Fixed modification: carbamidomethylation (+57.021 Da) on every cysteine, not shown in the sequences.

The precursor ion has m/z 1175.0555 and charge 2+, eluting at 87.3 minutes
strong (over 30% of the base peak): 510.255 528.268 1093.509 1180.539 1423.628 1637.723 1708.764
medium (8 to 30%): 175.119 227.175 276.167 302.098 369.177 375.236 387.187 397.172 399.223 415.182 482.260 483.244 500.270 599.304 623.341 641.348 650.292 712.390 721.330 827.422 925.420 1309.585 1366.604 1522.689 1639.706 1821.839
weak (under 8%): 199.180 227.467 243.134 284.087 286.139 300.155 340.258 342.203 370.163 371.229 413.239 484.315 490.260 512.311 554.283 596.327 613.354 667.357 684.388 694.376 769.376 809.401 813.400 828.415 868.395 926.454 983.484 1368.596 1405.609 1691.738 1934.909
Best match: EGDLLLADVGGESPAGFACDVTR
Posterior probability: 0.99
Formula: C99H157N27O37S | Monoisotopic mass: 2348.0954 Da | Precursor error: +0.4 ppm | Matched intensity: 87% | Cleavages seen: 19 of 22 | Neutral mass: 2348.096 Da | Stretches of unproven order: E1-D3, P14-A15
Peak annotations: y14 at 1423.628 | y10 at 1093.509 | y16 at 1637.723 | y17 at 1708.764 | y11 at 1180.539 | b5 at 528.268 | b5-H2O at 510.255 | y18 at 1821.839 | y15 at 1522.689 | b4 at 415.182 | b4-H2O at 397.172 | y13 at 1366.604 | b3 at 302.098 | b6 at 641.348 | y6 at 721.330 | y3 at 375.236 | int(LL) at 227.175 | y8 at 925.420 | a5 at 500.270 | b6-H2O at 623.341 | y1 at 175.119 | a4 at 387.187 | y12 at 1309.585 | int(GDLL) at 399.223 | b8 at 827.422 | b7 at 712.390 | y5 at 650.292 | y2 at 276.167 | int(LAD) at 300.155 | int(GDL) at 286.139 | b3-H2O at 284.087 | int(LLAD) at 413.239 | b7-H2O at 694.376 | a6 at 613.354 | b8-H2O at 809.401 | y4 at 490.260 | int(DLL) at 342.203 | y7 at 868.395 | int(LLL) at 340.258 | int(LL-CO) at 199.180 | a7 at 684.388 | y14-H2O at 1405.609 | y19 at 1934.909 | y17-NH3 at 1691.738

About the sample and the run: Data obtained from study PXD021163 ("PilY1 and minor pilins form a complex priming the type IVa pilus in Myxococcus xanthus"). The material is from Myxococcus xanthus DK 1622. The sample: strain: DK1622 derivative. Proteolytic enzyme: trypsin. Recorded on Q Exactive.